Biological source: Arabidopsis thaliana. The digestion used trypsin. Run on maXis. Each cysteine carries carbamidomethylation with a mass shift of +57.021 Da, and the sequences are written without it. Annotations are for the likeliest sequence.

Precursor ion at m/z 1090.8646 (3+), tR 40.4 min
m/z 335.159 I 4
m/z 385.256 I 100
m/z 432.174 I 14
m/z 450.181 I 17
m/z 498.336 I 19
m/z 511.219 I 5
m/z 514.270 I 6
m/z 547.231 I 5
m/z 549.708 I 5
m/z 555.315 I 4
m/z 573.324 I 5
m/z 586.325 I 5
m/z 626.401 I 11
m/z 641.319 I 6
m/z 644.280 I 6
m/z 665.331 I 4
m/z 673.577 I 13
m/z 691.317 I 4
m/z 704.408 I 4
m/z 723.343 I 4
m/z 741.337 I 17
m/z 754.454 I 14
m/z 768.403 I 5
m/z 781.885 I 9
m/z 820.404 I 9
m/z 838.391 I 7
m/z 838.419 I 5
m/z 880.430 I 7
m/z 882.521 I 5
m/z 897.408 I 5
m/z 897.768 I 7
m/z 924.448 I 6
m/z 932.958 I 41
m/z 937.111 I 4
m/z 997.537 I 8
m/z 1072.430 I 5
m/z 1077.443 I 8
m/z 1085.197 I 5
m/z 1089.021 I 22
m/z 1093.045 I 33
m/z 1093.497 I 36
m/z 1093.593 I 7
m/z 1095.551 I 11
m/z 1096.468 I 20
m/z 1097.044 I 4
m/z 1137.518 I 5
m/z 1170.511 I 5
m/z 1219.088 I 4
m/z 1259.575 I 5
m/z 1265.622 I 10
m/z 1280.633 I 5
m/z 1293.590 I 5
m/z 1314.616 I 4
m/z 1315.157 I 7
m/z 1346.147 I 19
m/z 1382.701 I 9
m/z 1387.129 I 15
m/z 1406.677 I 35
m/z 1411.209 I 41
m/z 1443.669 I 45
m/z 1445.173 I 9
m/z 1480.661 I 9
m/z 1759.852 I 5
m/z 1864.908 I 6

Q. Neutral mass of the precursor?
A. Evaluating 3 × (m/z − 1.00728) gives 3269.572 Da.

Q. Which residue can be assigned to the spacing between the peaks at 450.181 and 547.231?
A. The gap equals 97.050 and corresponds to proline (P), which has a residue mass of 97.053.

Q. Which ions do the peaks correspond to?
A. 385.26 = y3 | 498.34 = y4 | 626.40 = y5 | 754.45 = y6 | 882.52 = y7 | 997.54 = y8 | 1382.70 = y11 | 820.40 = y13(2+) | 1864.91 = y15 | 932.96 = y15(2+) | 1265.62 = y22(2+) | 1411.21 = y25(2+) | 450.18 = b5 | 547.23 = b6 | 644.28 = b7 | 741.34 = b8 | 838.39 = b9 | 1293.59 = b14 | 1406.68 = b15 | 1759.85 = b18 | 924.45 = y15-17(2+) | 432.17 = b5-18 | 1085.20 = precursor-17(3+)

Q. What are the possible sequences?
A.
1. STSSSPPPPPPSSSLPQQEQEQDQQQLPLR, 0.99

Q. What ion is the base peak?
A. m/z 385.256 is due to y3, that is, the last 3 residues (PLR), charge 1+.

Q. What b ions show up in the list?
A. b5, b6, b7, b8, b9, b14, b15 and b18.

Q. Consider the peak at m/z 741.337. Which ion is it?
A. m/z 741.337, ion b8, the first 8 residues (STSSSPPP), charge 1+.